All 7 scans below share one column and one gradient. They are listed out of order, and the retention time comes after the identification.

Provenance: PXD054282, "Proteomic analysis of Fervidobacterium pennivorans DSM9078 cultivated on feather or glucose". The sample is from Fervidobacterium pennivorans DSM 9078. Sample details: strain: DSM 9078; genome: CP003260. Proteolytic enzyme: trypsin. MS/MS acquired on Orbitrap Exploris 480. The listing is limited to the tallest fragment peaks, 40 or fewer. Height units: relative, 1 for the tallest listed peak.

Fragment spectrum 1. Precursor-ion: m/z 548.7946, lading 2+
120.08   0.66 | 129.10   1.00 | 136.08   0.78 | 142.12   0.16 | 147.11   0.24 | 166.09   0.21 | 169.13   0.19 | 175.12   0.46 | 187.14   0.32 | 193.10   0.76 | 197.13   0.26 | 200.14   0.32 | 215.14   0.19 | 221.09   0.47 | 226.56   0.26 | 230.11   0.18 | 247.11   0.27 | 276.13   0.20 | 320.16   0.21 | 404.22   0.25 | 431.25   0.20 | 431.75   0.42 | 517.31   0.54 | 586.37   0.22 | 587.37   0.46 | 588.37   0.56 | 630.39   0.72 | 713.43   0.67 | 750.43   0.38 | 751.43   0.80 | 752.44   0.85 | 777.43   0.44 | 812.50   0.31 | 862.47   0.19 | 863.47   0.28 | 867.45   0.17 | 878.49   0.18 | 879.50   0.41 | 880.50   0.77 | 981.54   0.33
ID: GYVM[Oxidation]ILQTR
Conf.: firm
Assigned peaks:
y1	175.12
y3	404.22
y4	517.31
y5	630.39
y6	777.43
b2	221.09
b3	320.16
y6-64	713.43
y7-64	812.50
a2	193.10
immonium Y	136.08
tR = 52.0 min

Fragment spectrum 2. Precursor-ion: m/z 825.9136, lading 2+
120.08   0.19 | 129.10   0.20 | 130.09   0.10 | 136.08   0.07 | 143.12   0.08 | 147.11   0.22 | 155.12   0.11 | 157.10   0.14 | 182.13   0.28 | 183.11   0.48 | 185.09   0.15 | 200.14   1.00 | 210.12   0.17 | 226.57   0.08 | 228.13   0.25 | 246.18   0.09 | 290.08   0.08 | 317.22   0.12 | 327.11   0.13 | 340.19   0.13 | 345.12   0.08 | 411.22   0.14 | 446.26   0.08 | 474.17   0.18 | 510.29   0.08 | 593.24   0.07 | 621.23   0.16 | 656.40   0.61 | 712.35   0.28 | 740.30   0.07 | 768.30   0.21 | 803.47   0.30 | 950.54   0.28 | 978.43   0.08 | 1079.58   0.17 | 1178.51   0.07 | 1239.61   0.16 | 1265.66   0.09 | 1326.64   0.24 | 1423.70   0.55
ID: QVPSC[Carbamidomethyl]EFFPLEAVK
Conf.: firm
Assigned peaks:
y1	147.11
y2	246.18
y3	317.22
y4	446.26
y6	656.40
y7	803.47
y8	950.54
y9	1079.58
y10	1239.61
y11	1326.64
y12	1423.70
y12^2+	712.35
b2	228.13
y1-18	129.10
y1-17	130.09
b2-18	210.12
a2	200.14
int. PS-28	157.10
int. PS	185.09
int. C[Carbamidomethyl]E	290.08
int. PSC[Carbamidomethyl]-18	327.11
int. PLE	340.19
int. PSC[Carbamidomethyl]	345.12
int. PLEA	411.22
int. PSC[Carbamidomethyl]E	474.17
int. PLEAV	510.29
int. PSC[Carbamidomethyl]EF	621.23
int. PSC[Carbamidomethyl]EFF	768.30
immonium F	120.08
tR = 83.4 min

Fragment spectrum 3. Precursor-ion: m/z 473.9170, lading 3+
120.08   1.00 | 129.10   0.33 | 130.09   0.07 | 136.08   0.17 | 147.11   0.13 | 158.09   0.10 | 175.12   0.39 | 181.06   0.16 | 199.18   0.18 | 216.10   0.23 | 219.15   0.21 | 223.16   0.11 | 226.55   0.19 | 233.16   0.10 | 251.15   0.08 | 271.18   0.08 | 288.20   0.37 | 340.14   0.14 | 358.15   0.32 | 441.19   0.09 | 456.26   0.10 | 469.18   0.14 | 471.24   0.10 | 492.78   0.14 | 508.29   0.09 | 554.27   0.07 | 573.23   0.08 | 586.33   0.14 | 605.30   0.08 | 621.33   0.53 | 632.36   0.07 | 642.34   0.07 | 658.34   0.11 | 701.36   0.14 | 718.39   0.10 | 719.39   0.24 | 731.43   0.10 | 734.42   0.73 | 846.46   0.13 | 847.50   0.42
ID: SQGYHILFGELR
Conf.: firm
Assigned peaks:
y1	175.12
y2	288.20
y5	621.33
y6	734.42
y7	847.50
y8^2+	492.78
b2	216.10
y1-17	158.09
y2-17	271.18
y4-18	456.26
y11-17^2+	658.34
int. HI-28	223.16
int. HI	251.15
int. GYH	358.15
int. GYHI	471.24
immonium F	120.08
immonium Y	136.08
tR = 64.3 min

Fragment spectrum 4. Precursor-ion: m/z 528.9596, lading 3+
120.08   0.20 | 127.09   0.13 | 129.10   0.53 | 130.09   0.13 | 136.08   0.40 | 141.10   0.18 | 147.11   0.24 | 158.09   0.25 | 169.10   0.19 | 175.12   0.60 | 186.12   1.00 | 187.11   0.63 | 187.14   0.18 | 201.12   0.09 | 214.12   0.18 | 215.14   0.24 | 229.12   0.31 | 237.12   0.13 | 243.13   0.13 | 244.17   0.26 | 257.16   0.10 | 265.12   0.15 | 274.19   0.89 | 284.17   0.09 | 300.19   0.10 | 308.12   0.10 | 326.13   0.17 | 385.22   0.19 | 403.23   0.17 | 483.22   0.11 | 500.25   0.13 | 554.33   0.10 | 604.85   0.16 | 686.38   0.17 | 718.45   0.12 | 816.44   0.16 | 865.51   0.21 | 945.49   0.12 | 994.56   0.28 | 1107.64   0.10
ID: NVYTIEFSKDKLK
Conf.: firm
Assigned peaks:
y1	147.11
y6	718.45
y7	865.51
y8	994.56
y9	1107.64
y9^2+	554.33
y10^2+	604.85
y11^2+	686.38
b2	214.12
y1-18	129.10
y1-17	130.09
a2	186.12
immonium F	120.08
immonium Y	136.08
tR = 43.6 min

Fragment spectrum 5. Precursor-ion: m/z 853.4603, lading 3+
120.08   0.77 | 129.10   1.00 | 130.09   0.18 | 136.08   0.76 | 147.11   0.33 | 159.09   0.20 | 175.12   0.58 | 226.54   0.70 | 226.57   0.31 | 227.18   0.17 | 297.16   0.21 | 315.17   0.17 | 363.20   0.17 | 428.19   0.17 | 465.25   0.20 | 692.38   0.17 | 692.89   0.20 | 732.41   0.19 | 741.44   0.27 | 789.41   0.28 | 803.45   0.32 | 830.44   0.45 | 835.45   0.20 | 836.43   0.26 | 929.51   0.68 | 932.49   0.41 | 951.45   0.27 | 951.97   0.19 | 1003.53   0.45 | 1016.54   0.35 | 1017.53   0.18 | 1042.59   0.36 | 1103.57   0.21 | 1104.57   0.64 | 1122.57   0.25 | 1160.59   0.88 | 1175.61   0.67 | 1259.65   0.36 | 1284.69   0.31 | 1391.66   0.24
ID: KAYPELQVIAGNVATAEATEELIK
Conf.: firm
Assigned peaks:
y1	147.11
y6	732.41
y7	803.45
y8	932.49
y9	1003.53
y10	1104.57
y11	1175.61
b3	363.20
b7	830.44
b8	929.51
b8^2+	465.25
b9	1042.59
b12	1284.69
b13^2+	692.38
y1-18	129.10
y1-17	130.09
int. LI	227.18
immonium Y	136.08
b13^2+ iso1	692.89
tR = 88.8 min

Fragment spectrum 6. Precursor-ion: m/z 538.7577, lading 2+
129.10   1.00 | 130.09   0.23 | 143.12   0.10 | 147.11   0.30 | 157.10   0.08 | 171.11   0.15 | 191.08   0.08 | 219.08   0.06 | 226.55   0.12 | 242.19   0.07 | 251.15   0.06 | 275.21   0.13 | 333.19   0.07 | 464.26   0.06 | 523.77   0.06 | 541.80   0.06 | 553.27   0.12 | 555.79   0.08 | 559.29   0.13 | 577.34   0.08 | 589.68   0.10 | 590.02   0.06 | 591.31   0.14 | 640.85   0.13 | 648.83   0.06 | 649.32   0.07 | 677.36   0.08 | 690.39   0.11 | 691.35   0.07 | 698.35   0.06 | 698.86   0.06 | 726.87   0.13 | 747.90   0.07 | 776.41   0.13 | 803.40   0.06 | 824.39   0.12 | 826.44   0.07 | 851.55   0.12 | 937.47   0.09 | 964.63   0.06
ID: M[Oxidation]ALADPEWK
Conf.: firm
Assigned peaks:
y1	147.11
y2	333.19
y4	559.29
b2	219.08
y1-18	129.10
y1-17	130.09
a2	191.08
tR = 43.7 min

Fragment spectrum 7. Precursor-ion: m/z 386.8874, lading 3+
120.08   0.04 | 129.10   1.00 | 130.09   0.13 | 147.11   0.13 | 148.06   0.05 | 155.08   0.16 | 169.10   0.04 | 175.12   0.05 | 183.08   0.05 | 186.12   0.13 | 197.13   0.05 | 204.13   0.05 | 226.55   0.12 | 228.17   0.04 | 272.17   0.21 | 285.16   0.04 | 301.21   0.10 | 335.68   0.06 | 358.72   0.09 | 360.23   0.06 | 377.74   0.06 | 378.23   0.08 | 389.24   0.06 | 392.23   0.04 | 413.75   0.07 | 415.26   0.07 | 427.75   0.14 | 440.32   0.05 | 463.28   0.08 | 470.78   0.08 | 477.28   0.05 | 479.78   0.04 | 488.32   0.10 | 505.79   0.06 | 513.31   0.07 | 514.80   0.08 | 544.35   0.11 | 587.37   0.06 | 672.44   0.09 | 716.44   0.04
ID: EAEIDIKGRK
Conf.: firm
Assigned peaks:
y1	147.11
y3	360.23
y4	488.32
y5^2+	301.21
y6	716.44
y6^2+	358.72
y7^2+	415.26
y8^2+	479.78
y1-18	129.10
y1-17	130.09
y8-18^2+	470.78
b2-18	183.08
tR = 17.0 min